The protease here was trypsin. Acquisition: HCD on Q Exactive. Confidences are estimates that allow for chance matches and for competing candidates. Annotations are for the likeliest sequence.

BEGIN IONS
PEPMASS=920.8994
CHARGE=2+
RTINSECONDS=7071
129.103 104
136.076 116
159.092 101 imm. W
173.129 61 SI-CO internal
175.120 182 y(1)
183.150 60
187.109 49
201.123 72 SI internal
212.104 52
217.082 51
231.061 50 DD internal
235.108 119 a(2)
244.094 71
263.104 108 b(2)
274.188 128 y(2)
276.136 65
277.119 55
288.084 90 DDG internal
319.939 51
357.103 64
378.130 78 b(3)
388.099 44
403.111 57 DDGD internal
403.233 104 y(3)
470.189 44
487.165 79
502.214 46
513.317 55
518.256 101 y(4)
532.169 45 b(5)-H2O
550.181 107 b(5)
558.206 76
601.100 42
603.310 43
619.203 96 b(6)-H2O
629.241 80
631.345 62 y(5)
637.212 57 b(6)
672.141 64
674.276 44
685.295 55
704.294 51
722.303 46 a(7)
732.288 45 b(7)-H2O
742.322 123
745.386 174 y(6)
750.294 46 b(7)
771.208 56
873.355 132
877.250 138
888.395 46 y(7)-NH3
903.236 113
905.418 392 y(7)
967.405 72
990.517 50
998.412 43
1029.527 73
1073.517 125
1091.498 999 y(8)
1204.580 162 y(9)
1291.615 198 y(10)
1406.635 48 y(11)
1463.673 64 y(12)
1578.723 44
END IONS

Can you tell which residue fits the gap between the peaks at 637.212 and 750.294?
They sit 113.082 apart, and that matches leucine or isoleucine (L/I) (residue mass 113.084).

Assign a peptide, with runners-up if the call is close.
FDDGDSIWC(cam)NLDEVR
Chance of being right: 99%

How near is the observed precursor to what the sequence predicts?
The m/z should be 920.8940 in theory, so the error is +5.9 ppm.

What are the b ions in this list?
b2, b3, b5, b6 and b7.

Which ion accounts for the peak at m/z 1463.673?
Ion y(12) is the peak at m/z 1463.673: the last 12 residues (GDSIWCNLDEVR), charge 1+.

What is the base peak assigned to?
m/z 1091.498 is identified as y(8), representing the last 8 residues (WCNLDEVR), charge 1+.